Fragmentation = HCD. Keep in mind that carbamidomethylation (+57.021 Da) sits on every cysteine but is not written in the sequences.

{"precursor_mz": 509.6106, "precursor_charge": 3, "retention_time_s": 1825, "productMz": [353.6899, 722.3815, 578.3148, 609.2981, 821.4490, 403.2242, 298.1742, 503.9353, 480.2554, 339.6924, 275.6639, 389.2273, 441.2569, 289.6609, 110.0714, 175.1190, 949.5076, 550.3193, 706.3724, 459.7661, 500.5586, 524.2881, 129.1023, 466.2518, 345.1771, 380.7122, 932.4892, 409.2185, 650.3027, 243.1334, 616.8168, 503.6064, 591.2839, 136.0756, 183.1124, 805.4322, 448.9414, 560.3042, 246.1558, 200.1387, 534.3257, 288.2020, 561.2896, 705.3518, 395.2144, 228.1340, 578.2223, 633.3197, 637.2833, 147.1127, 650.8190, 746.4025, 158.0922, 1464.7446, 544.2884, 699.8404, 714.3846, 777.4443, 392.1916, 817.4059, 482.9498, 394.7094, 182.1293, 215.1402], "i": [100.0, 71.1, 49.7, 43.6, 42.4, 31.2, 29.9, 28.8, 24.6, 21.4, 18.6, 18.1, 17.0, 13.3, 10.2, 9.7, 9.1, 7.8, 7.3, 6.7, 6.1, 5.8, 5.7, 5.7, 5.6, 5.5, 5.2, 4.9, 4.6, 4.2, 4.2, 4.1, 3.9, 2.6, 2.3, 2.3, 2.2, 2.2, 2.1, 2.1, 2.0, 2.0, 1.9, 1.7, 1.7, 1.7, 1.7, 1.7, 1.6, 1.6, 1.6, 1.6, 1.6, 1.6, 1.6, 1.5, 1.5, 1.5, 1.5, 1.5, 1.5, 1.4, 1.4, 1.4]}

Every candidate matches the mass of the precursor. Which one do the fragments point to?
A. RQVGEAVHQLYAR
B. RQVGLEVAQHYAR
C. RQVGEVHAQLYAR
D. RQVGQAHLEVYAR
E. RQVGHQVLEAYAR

E: RQVGHQVLEAYAR.

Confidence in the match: very high, 99%
Fragment matches: 110.0714 (immonium H) | 136.0756 (immonium Y) | 158.0922 (y1-NH3) | 175.1190 (y1) | 200.1387 (internal QV-CO) | 215.1402 (internal LE-CO) | 228.1340 (internal QV) | 243.1334 (internal LE) | 246.1558 (y2) | 289.6609 (b5^2) | 345.1771 (b6-NH3^2) | 353.6899 (b6^2) | 392.1916 (y3-NH3) | 394.7094 (b7-NH3^2) | 403.2242 (b7^2) | 409.2185 (y3) | 441.2569 (b4) | 459.7661 (b8^2) | 466.2518 (y8-H2O^2) | 480.2554 (y4) | 503.6064 (p-H2O^3) | 503.9353 (p-NH3^3) | 524.2881 (b9^2) | 550.3193 (a5) | 560.3042 (b5-H2O) | 561.2896 (b5-NH3) | 578.3148 (b5) | 591.2839 (y5-H2O) | 609.2981 (y5) | 705.3518 (y6-NH3) | 706.3724 (b6) | 722.3815 (y6) | 821.4490 (y7) | 932.4892 (y8-NH3) | 949.5076 (y8)